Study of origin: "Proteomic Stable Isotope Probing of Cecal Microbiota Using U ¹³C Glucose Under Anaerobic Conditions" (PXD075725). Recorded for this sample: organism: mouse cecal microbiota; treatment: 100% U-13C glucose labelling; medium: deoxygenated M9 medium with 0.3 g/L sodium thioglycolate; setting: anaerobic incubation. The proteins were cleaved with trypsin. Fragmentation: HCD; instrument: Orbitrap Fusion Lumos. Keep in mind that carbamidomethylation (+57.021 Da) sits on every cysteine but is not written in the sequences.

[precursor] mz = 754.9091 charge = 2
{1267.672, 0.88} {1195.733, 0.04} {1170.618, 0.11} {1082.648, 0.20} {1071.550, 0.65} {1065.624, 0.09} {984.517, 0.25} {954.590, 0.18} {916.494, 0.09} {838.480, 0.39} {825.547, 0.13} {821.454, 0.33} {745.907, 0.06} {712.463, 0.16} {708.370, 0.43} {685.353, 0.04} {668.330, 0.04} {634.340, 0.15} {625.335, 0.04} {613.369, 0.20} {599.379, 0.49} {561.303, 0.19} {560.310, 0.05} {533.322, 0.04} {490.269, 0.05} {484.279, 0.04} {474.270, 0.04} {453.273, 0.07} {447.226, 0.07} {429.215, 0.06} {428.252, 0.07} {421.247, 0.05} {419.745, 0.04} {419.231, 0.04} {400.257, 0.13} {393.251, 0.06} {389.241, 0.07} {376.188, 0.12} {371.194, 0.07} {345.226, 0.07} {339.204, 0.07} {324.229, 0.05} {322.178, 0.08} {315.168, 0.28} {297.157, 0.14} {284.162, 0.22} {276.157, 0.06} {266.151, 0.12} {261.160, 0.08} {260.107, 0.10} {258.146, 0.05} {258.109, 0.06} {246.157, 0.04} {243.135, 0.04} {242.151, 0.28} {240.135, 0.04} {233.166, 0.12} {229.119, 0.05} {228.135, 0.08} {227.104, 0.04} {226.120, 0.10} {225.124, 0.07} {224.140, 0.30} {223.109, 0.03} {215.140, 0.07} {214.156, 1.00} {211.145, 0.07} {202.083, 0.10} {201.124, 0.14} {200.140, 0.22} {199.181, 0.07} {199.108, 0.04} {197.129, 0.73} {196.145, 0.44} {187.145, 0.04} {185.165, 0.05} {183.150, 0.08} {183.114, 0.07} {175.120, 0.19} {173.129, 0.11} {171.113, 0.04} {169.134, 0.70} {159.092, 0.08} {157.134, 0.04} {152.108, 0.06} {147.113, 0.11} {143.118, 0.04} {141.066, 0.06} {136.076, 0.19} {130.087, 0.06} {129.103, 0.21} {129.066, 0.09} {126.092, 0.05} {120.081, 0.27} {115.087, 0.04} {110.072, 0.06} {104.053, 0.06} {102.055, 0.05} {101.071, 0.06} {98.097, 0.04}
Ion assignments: {"y1 +R": 175.120, "y2 +A": 246.157, "y3 +V": 345.226, "y4 +E": 474.270, "y5 +S": 561.303, "y6 +F": 708.370, "y7 +L": 821.454, "y8 +Y": 984.517, "y9 +S": 1071.550, "y10 +V": 1170.618, "y11 +P": 1267.672, "y11++": 634.340, "b2 +QL": 242.151, "b3 +P": 339.204, "y11-H2O++": 625.335, "b2-H2O": 224.140, "b2-NH3": 225.124, "b3-NH3": 322.178, "b4-NH3": 421.247, "a1": 101.071, "a2": 214.156, "prec-H2O++": 745.907, "internal VA-CO": 143.118, "internal PV-CO": 169.134, "internal VA": 171.113, "internal LP-CO": 183.150, "internal PV": 197.129, "internal LP": 211.145, "internal EV": 229.119, "internal LF-CO": 233.166, "internal LF": 261.160, "internal PVS-H2O": 266.151, "internal PVS": 284.162, "internal PVSY": 447.226, "internal PVSYL": 560.310, "imm E": 102.055, "imm F": 120.081, "imm Y": 136.076}
Proposed peptide: QLPVSYLFSEVAR
Estimated probability: 99%
Also possible: nothing close
PTMs: none
Elemental formula: C70H109N17O20
Precursor error: +0.1 ppm
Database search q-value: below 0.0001
Neutral mass: 1507.804 Da
Probable second peptide in the scan: ISNIQEILPILEK (2+), giving y1 147.113, b2 201.124, y2 276.157, b3 315.168, y3 389.241, b4 428.252, y5 599.379, b6 685.353, y6 712.463, y7 825.547, y8 954.590, y9 1082.648, y10 1195.733